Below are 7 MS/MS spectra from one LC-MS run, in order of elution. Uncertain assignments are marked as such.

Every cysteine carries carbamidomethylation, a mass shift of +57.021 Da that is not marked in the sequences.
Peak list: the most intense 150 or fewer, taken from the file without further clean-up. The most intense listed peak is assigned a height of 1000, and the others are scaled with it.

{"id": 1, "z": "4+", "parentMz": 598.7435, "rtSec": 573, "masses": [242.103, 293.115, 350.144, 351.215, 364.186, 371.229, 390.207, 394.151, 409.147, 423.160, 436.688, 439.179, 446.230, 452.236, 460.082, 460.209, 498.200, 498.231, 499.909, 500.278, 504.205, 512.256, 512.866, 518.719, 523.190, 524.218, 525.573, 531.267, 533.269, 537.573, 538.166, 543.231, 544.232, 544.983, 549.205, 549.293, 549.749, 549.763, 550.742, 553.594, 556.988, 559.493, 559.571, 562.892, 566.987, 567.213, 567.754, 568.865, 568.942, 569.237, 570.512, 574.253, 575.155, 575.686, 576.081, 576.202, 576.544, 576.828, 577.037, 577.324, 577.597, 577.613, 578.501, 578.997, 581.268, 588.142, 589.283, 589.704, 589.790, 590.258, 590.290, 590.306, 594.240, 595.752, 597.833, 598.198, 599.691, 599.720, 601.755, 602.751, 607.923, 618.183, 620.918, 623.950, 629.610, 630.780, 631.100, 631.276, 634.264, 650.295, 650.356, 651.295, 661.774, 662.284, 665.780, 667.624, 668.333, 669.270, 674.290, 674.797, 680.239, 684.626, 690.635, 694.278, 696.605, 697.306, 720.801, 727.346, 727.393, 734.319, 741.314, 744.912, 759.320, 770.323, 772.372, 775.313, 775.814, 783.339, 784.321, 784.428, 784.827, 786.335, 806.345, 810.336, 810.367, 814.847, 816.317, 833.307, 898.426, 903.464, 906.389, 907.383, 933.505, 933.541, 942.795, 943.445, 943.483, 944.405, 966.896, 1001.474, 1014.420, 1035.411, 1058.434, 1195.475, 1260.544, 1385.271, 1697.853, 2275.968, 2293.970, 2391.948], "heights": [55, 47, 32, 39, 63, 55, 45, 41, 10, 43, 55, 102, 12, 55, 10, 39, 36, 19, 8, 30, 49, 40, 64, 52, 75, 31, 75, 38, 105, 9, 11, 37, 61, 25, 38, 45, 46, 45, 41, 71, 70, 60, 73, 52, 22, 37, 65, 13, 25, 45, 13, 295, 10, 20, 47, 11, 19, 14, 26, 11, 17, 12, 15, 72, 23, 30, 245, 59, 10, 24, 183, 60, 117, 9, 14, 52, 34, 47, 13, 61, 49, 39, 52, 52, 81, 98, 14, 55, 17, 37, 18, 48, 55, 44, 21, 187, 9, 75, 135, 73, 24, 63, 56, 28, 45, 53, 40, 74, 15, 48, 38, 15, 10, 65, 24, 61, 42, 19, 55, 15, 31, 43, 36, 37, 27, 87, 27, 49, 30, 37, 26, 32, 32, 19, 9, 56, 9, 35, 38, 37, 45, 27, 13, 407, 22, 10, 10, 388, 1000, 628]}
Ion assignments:
y4	446.230
y5 +S	533.269
y7 +HG	727.346
y12	1260.544
y12(2+)	630.780
y13(2+) +S	674.290
y15(2+) +SH	786.335
y16(2+) +G	814.847
y20(3+)	667.624
y22(4+) +HS	556.988
b10(2+)	523.190
b15(3+)	512.866
b16(2+) +E	833.307
y13-NH3(2+)	665.780
y14-NH3(2+)	734.319
y16-NH3(2+)	806.345
b4-H3PO4	409.147
b6-H3PO4	567.213
b9-H3PO4	810.336
b16-H3PO4(2+)	784.321
parent-H3PO4(4+)	574.253
parent-H2O(4+)	594.240
parent	2391.948
y12(2+) 13C	631.276
y13(2+) 13C	674.797
b16-H3PO4(2+) 13C	784.827
Putative peptide: S[+79.9663]HSDASVGSHSSTESEHGSSSPR (about even, 60%); else SHSDAS[+79.9663]VGSHSSTESEHGSSSPR (less likely, 20%)
Positional isomers that this scan does not fully resolve.

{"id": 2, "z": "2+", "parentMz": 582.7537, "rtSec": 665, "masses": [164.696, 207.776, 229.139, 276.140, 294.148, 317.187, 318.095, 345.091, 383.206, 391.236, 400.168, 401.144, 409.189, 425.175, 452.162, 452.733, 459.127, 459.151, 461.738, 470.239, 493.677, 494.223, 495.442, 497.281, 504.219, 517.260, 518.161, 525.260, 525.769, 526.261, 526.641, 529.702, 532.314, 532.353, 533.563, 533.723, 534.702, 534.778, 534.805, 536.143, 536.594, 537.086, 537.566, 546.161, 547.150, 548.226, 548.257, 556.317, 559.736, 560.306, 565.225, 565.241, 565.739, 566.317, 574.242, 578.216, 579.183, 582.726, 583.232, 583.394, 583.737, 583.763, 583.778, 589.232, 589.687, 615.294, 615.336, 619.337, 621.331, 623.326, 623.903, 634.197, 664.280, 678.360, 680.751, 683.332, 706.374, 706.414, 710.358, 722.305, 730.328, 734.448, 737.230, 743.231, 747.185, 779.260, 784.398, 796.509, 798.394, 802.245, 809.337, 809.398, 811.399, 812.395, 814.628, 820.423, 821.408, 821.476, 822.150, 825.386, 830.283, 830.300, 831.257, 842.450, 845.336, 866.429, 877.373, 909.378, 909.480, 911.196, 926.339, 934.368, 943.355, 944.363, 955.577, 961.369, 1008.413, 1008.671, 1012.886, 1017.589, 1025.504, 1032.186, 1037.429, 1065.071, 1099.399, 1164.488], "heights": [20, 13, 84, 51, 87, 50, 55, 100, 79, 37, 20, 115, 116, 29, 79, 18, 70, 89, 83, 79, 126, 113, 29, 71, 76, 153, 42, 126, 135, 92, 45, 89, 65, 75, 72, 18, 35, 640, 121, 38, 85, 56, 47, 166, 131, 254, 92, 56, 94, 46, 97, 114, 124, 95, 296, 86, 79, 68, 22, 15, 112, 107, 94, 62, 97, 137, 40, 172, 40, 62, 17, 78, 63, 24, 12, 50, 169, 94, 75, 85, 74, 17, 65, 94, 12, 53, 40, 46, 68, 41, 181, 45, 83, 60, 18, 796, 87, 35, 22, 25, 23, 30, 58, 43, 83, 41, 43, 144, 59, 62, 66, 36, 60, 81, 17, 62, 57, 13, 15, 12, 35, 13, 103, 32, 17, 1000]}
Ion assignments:
y5	532.314
y6 +S	619.337
y7 +S	706.374
y8 +N	820.423
b2 +TY[+79.9663]	345.091
b3 +N	459.127
b4 +S	546.161
b8	961.369
b6-H2O	743.231
b7-H2O	830.283
b7-NH3	831.257
b8-H2O	943.355
parent-NH3(2+)	574.242
parent	1164.488
Putative peptide: TY[+79.9663]NSSQSIGK (almost certain, 98%)

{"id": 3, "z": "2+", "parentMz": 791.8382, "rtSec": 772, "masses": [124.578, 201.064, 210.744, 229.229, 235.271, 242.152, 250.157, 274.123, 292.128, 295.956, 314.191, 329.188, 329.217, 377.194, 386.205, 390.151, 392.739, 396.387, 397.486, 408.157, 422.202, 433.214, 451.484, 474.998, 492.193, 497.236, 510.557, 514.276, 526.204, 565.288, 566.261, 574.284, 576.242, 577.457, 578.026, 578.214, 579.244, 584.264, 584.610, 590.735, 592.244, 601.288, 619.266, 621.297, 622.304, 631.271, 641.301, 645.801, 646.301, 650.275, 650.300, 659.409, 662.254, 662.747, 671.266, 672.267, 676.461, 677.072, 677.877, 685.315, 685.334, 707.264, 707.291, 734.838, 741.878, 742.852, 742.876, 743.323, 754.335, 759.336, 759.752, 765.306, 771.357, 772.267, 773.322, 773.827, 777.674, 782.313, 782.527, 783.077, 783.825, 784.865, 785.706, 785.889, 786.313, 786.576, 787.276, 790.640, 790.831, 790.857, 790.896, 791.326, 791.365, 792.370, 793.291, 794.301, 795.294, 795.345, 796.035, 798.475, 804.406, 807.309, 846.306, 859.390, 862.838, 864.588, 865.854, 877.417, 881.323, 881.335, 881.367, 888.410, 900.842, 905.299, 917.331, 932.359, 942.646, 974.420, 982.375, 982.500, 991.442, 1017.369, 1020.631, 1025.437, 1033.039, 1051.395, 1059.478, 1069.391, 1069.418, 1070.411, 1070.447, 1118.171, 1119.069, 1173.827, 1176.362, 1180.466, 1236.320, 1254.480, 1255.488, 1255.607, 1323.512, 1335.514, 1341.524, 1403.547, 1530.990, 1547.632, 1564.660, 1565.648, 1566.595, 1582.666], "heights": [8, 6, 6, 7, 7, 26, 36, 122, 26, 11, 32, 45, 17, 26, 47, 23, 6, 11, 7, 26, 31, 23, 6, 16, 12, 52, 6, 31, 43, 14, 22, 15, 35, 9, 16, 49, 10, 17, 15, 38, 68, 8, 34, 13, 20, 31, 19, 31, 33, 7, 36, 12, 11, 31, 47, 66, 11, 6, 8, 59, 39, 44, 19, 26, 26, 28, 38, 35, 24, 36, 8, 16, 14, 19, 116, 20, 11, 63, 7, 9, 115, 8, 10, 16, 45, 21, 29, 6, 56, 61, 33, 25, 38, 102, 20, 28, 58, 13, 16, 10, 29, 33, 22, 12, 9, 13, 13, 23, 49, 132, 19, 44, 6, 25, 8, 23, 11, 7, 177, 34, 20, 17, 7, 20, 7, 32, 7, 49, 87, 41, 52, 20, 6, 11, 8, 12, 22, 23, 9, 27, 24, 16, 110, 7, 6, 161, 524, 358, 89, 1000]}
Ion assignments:
y2 +Y[+79.9663]K	390.151
y4 +TT	592.244
y5 +D	707.264
y6 +S	794.301
y7 +S	881.323
y8 +T	982.375
y9 +S	1069.418
y11 +GQ	1254.480
y12 +S	1341.524
y12(2+)	671.266
b2 +QL	242.152
b3 +S	329.188
b4 +G	386.205
b6 +QS	601.288
b10	991.442
y9-H2O	1051.395
y9-H2O(2+)	526.204
y10-NH3	1180.466
y10-NH3(2+)	590.735
y12-H2O	1323.512
y12-H2O(2+)	662.254
y12-NH3(2+)	662.747
b5-NH3	497.236
b6-NH3	584.264
b7-NH3	685.315
b8-H2O	771.357
b9-NH3	859.390
b10-NH3	974.420
parent-H3PO4(2+)	742.852
parent	1582.666
y11 13C	1255.488
Putative peptide: QLSGQSTSSDTTY[+79.9663]K (almost certain, 99%)

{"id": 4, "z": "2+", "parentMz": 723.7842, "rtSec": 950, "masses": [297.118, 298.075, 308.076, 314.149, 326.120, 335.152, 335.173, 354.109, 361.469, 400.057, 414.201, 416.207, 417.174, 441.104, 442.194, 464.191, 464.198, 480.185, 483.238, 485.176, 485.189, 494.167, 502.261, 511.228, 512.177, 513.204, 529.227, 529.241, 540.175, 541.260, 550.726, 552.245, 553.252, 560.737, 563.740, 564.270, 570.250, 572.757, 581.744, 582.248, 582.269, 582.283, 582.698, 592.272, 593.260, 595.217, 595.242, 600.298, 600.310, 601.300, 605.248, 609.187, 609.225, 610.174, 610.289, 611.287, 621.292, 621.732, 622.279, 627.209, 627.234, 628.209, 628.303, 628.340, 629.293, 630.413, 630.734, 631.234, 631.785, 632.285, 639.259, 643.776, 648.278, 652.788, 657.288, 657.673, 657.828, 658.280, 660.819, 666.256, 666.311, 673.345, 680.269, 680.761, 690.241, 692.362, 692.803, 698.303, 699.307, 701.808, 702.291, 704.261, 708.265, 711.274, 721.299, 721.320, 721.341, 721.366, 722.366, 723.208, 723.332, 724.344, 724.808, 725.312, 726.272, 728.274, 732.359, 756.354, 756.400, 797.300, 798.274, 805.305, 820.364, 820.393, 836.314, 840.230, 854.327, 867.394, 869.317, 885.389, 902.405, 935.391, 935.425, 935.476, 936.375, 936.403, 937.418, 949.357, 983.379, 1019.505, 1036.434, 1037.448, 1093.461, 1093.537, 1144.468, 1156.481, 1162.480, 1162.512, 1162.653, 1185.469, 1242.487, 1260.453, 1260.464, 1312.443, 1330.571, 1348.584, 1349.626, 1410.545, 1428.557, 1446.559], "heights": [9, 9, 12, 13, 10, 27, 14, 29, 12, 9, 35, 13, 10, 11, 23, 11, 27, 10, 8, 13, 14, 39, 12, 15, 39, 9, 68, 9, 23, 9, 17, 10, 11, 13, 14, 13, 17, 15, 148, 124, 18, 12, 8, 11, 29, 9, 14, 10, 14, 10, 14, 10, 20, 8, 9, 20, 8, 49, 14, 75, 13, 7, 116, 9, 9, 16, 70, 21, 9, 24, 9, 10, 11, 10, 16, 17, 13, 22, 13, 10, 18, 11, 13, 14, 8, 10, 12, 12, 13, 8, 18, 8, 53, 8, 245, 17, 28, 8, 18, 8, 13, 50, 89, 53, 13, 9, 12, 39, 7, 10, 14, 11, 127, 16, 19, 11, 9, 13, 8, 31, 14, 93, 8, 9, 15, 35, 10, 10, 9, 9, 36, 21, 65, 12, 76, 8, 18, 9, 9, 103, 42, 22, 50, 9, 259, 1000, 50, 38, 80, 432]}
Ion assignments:
y2 +CR	335.152
y3 +E	464.191
y5 +QE	721.299
y6 +V	820.364
y7 +D	935.391
y8 +T	1036.434
y9 +G	1093.461
y10 +S[+79.9663]	1260.453
y10(2+)	630.734
y11(2+) +V	680.269
b3 +SVS[+79.9663]	354.109
b5 +GT	512.177
b6 +D	627.209
b7 +V	726.272
b8 +Q	854.327
b9 +E	983.379
y5-NH3	704.261
y10-H3PO4	1162.480
y10-H3PO4(2+)	581.744
y10-H2O(2+)	621.732
b5-H3PO4	414.201
b5-H2O	494.167
b6-H3PO4	529.227
b6-H2O	609.187
b7-H3PO4	628.303
b7-H2O	708.265
b8-H3PO4	756.354
b8-H2O	836.314
b9-H3PO4	885.389
parent	1446.559
int(S[+79.9663]GTD)	441.104
y10-H3PO4(2+) 13C	582.248
b6 13C	628.209
y10(2+) 13C	631.234
Putative peptide: SVS[+79.9663]GTDVQEECR (almost certain, 99%)

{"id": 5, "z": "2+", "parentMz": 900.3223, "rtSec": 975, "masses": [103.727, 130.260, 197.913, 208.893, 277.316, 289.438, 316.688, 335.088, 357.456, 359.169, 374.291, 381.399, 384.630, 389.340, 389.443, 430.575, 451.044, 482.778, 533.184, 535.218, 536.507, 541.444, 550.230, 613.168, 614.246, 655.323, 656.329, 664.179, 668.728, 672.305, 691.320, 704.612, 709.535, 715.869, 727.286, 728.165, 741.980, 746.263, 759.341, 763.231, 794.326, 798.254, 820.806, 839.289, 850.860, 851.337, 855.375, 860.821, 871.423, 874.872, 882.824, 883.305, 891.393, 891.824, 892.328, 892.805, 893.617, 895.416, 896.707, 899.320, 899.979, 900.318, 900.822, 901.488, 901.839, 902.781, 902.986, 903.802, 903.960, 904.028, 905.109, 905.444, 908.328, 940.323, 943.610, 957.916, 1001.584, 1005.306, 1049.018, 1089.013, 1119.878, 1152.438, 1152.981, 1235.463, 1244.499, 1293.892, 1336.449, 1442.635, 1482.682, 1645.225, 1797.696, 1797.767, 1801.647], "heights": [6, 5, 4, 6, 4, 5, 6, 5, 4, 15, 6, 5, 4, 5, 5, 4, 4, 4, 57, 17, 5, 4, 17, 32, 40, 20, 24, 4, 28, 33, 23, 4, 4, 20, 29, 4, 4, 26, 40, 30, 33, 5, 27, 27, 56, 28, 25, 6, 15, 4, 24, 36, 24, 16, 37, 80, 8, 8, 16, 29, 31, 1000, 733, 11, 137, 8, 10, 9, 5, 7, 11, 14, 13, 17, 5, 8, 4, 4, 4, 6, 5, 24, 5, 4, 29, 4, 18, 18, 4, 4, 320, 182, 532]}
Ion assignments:
y3 +Y[+79.9663]DR	533.184
y5 +DD	763.231
y9	1336.449
y9(2+)	668.728
b9	1152.438
y12-H3PO4(2+)	794.326
b3-H2O	359.169
parent-H3PO4(2+)	851.337
parent-NH3(2+)	891.824
Putative peptide: NVYSS[+79.9663]SRYDDY[+79.9663]DR (about even, 45%); else NVYSSS[+79.9663]RYDDY[+79.9663]DR (less likely, 30%); else NVYSSSRY[+79.9663]DDY[+79.9663]DR (less likely, 10%)
Positional isomers that this scan does not fully resolve.

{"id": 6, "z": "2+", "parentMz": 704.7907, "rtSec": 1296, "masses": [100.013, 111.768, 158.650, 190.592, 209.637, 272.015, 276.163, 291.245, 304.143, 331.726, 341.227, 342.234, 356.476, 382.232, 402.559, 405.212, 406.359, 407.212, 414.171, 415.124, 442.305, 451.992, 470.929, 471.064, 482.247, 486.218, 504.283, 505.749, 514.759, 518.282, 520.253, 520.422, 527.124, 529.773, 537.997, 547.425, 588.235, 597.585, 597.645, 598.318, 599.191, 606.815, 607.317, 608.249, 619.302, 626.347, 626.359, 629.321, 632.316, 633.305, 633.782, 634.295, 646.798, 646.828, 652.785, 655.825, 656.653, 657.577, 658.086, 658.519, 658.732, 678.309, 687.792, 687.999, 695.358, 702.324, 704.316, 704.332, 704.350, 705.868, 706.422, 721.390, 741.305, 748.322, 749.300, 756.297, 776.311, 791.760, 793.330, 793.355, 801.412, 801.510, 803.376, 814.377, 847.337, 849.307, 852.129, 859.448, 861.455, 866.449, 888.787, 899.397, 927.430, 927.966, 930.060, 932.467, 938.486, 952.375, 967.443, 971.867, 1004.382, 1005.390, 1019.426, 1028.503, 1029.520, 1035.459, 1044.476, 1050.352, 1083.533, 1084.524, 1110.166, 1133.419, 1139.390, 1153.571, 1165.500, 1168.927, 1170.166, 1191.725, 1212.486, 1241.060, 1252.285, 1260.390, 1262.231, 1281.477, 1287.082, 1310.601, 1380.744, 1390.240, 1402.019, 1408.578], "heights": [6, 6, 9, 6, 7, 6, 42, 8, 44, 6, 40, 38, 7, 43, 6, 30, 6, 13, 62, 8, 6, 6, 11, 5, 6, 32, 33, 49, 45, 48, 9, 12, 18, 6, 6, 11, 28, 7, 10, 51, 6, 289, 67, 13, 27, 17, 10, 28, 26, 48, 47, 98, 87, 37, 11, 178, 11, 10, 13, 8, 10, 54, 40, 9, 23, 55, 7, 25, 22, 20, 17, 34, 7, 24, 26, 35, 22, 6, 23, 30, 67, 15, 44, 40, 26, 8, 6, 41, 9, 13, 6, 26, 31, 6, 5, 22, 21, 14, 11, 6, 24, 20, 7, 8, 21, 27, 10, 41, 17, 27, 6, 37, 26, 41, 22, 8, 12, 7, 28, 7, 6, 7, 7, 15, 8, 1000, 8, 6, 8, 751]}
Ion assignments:
y4	518.282
y5 +D	633.305
y9	1139.390
b3 +RLA	341.227
b8	1004.382
b9 +E	1133.419
y6-H3PO4	702.324
y7-H3PO4	803.376
y8-H2O	1050.352
b7-H3PO4	793.330
b9-H3PO4	1035.459
parent	1408.578
b8 13C	1005.390
Putative peptide: RLAS[+79.9663]TS[+79.9663]DIEEK (more likely than not, 80%); else RLAS[+79.9663]T[+79.9663]SDIEEK (less likely, 10%)
Positional isomers that this scan does not fully resolve.

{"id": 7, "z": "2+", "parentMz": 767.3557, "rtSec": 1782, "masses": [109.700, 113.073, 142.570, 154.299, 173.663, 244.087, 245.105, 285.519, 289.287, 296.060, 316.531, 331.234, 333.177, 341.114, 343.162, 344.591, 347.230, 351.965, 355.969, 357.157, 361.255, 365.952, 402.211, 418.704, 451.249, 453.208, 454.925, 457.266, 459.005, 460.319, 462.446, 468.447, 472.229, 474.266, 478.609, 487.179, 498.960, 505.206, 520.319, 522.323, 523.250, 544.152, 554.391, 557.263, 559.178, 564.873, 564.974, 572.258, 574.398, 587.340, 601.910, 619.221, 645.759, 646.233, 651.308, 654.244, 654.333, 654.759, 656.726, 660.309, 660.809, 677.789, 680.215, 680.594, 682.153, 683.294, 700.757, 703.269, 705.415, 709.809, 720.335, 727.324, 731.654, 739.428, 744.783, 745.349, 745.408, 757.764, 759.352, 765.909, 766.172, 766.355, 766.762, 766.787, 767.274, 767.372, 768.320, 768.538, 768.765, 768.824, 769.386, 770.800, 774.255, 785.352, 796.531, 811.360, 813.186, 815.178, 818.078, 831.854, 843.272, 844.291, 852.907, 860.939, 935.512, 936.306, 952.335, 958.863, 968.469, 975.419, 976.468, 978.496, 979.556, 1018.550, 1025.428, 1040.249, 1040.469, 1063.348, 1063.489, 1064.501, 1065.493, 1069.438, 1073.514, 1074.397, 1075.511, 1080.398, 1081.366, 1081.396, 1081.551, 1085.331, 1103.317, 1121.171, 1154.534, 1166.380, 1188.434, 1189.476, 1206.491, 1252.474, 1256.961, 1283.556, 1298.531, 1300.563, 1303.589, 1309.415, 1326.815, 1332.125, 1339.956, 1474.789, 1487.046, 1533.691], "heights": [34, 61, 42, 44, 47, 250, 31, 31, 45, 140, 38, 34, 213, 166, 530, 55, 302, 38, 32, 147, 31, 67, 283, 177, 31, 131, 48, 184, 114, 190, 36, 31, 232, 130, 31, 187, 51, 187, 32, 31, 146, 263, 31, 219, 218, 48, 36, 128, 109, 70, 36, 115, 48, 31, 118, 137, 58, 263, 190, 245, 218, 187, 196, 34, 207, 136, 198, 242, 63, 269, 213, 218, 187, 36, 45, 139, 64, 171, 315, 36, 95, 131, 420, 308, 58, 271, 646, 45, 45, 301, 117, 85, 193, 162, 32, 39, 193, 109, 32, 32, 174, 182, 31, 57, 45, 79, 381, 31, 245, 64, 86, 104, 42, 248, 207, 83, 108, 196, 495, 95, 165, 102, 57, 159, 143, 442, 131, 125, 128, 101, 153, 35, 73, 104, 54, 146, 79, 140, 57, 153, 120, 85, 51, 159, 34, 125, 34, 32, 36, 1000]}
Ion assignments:
y3 +ISK	347.230
y4 +I	460.319
y7 +CY[+79.9663]I	976.468
y8 +S	1063.489
y10(2+) +QQ	660.309
b3 +VDQ	343.162
b8	1074.397
b10 +II	1300.563
y8-H2O(2+)	523.250
y10-H2O(2+)	651.308
b4-H2O	453.208
b10-NH3	1283.556
y10(2+) 13C	660.809
y8 13C	1064.501
Putative peptide: VDQQSCY[+79.9663]IIISK (almost certain, 98%)

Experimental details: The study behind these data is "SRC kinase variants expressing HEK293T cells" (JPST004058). The sample material stems from Homo sapiens. Sample conditions: strain: HEK293T; material: cell lysate; extract: TiO2 phosphopeptide enrichment. The proteins underwent trypsin digestion.